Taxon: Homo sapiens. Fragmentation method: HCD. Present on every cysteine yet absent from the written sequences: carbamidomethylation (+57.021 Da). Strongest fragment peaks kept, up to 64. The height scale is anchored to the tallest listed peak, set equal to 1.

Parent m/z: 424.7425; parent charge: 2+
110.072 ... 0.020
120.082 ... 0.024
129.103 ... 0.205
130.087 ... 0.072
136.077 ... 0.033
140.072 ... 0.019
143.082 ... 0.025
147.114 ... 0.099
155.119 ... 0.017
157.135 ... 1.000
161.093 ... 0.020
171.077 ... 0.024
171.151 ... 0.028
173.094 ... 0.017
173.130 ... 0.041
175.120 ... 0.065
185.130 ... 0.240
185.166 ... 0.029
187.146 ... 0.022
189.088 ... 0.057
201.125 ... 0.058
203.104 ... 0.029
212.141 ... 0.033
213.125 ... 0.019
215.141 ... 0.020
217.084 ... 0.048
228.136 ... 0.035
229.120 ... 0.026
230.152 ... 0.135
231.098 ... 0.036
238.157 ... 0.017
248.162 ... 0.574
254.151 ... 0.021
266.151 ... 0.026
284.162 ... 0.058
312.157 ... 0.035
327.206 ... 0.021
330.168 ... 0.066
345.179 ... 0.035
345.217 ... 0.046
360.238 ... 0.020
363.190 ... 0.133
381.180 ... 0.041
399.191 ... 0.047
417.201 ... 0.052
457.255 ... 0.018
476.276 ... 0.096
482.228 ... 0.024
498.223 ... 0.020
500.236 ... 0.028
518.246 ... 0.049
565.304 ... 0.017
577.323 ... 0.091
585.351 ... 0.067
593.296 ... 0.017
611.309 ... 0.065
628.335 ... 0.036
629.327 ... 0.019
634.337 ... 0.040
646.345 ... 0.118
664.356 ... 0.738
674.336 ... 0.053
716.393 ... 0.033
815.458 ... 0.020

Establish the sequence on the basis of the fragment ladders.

At charge 2+, a precursor m/z of 424.7425 gives a neutral mass of 847.470 Da.

y ions, from the C-terminus, starting at water plus a proton (19.018):
y1 147.114: +128.096 = K
y2 248.162: +101.048 = T
y3 363.190: +115.028 = D
y4 476.276: +113.086 = L/I
y5 577.323: +101.047 = T
y6 664.356: +87.033 = S
Going from the last y ion to the whole peptide (MH+): 184.12 = a mass that would fit A + L/I

The steps fix <gap 184.12>STLDTK, where a mass stands for residues that they leave open. L stands for leucine or isoleucine, which have the same mass.

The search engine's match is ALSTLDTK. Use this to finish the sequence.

AL weighs 184.121, for the gap of 184.12.
Peptide mass: 847.465 Da (calculated).

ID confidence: 99%
Matched peaks: 157.135 a2, 664.356 y6, 248.162 y2, 185.130 b2, 129.103 y1-H2O, 230.152 y2-H2O, 363.190 y3, 646.345 y6-H2O, 147.114 y1, 476.276 y4, 577.323 y5, 130.087 y1-NH3, 330.168 TLD internal, 201.125 LS internal, 189.088 ST internal, 417.201 STLD internal, 217.084 DT internal, 173.130 LS-CO internal, 312.157 TLD-H2O internal, 345.179 y3-H2O, 229.120 LD internal, 171.077 ST-H2O internal, 187.146 TL-CO internal, 254.151 b3-H2O, 161.093 ST-CO internal, 215.141 TL internal